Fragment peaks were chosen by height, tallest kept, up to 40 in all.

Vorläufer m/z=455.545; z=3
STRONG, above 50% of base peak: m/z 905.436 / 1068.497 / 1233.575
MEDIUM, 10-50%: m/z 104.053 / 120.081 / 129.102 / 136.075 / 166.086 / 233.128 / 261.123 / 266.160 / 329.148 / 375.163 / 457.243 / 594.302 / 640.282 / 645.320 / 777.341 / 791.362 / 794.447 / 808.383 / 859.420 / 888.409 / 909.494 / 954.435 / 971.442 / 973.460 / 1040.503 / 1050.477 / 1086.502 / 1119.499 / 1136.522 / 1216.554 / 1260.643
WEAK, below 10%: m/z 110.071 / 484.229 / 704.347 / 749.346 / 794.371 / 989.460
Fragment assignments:
m/z 166.086: y(1) +F
m/z 329.148: y(2) +Y
m/z 457.243: y(3) +K
m/z 594.302: y(4) +H
m/z 859.420: y(6) +HQ
m/z 973.460: y(7) +N
m/z 1136.522: y(8) +Y
m/z 1233.575: y(9) +P
m/z 1119.499: y(8)-NH3
m/z 1216.554: y(9)-NH3
m/z 233.128: internal PY-CO
m/z 261.123: internal PY
m/z 266.160: internal HK
m/z 375.163: internal PYN
m/z 640.282: internal PYNHQ
m/z 777.341: internal PYNHQH
m/z 104.053: imm. M
m/z 110.071: imm. H
m/z 120.081: imm. F
m/z 136.075: imm. Y
Peptide: MPYNHQHKYF
P(correct): 0.99
Modifications: none
Monoisotopic mass: 1363.6132 Da
Matched intensity: 52%
Observed mass: 1363.613 Da

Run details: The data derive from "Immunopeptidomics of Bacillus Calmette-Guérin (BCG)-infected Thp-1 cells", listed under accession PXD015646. PMA-differentiated THP-1 cells infected with BCG-GFP; lysis, immunoprecipitation with W6/32 (HLA class I), acid elution, RP-HPLC cleanup into two pooled fractions (odd/even); nanoLC-MS/MS on Orbitrap Fusion Lumos, HCD, searched with no enzyme specificity. These peptides were analyzed without prior protease digestion. The spectra were recorded on Orbitrap Fusion Lumos.